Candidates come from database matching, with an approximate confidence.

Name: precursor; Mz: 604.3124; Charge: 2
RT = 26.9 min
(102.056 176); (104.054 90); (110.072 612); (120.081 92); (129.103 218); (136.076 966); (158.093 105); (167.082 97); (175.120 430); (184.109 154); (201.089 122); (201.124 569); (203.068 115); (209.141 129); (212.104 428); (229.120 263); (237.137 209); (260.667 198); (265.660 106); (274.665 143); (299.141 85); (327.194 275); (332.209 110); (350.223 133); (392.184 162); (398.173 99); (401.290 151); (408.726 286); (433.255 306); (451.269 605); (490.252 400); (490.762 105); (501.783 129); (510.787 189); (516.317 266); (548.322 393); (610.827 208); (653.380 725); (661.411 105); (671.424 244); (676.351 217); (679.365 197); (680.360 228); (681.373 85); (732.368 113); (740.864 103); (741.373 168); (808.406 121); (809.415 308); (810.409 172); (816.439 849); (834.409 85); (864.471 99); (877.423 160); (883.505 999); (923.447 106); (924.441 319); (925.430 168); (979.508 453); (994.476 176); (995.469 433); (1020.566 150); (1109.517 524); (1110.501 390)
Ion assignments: y(1) (175.120); y(3) (401.290); y(4) (516.317); y(5) (653.380); y(5)++ (327.194); y(6) (816.439); y(6)++ (408.726); y(7) (979.508); y(7)++ (490.252); b(2) (229.120); b(3) (392.184); y(1)-NH3 (158.093); a(2) (201.124); imm(H) (110.072); imm(Y) (136.076)
Leading candidate: DLYYHDLLR, near certain, 99%
Error: +5.7 ppm
From protein: Acetate--CoA ligase (acs, A0A4P6HQ74)
Residues: 242-250
Observed mass: 1206.610 Da
Likely interfering peptide: HVITPLSDAEMAEHPDQALLAR, 4+, precursor 604.31. Ions: b(2) (237.137); b(3) (350.223); b(4) (451.269); b(5) (548.322); b(6) (661.411); y(6) (671.424); y(8) (883.505); y(9) (1020.566)

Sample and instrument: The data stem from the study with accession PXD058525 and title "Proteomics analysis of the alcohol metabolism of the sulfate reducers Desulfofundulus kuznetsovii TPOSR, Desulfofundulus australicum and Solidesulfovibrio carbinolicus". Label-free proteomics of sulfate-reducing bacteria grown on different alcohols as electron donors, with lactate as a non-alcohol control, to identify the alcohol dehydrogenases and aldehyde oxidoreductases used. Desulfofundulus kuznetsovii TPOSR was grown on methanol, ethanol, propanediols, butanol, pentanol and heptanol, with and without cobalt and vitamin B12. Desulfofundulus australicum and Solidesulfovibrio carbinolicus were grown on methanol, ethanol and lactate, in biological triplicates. Experimental condition: material: cells; genotype: wild type; treatment: electron donor: ethanol; dose: 20 mM; medium: sulfate basal medium with cobalt and vitamin B12; time: mid-exponential phase. Peptides were produced with trypsin as the protease. Fragmentation by HCD; spectra measured on Orbitrap Exploris 480.